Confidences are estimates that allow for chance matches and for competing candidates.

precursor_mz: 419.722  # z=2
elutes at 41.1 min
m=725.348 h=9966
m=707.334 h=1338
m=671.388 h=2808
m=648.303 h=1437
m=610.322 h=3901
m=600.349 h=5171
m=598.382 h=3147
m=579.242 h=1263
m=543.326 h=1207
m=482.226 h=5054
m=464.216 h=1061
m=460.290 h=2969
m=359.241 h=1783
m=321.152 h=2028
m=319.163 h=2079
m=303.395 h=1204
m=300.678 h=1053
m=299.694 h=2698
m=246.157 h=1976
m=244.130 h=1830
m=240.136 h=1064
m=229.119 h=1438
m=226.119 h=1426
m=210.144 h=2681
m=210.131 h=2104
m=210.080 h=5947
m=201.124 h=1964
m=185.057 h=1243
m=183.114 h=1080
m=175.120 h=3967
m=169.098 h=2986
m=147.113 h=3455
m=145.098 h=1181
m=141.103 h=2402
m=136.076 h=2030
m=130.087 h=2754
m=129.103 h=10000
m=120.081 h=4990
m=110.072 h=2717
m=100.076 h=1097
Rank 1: IDKYGDK
How sure: high
Modifications: none
Theoretical neutral mass: 837.4232 Da
Share of listed intensity explained: 42%
Backbone bonds with an ion: 5 of 6
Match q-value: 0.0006
Protein's organism: Drosophila melanogaster
Measured neutral mass: 837.429 Da
Peptide ends: one end was not made by the enzyme
Order not fixed by the main ion series: G5-D6
Matched peaks: y1-18 at 129.103 | y1-17 at 130.087 | imm Y at 136.076 | y1 at 147.113 | a2 at 201.124 | b2 at 229.119 | y2-18 at 244.130 | y3 at 319.163 | y4-18 at 464.216 | y4 at 482.226 | y5 at 610.322 | y6-18 at 707.334 | y6 at 725.348

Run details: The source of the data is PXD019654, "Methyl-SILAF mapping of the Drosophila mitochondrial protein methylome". The sample was obtained from Drosophila melanogaster. The peptides result from digestion with trypsin. Fragment ions were generated by HCD.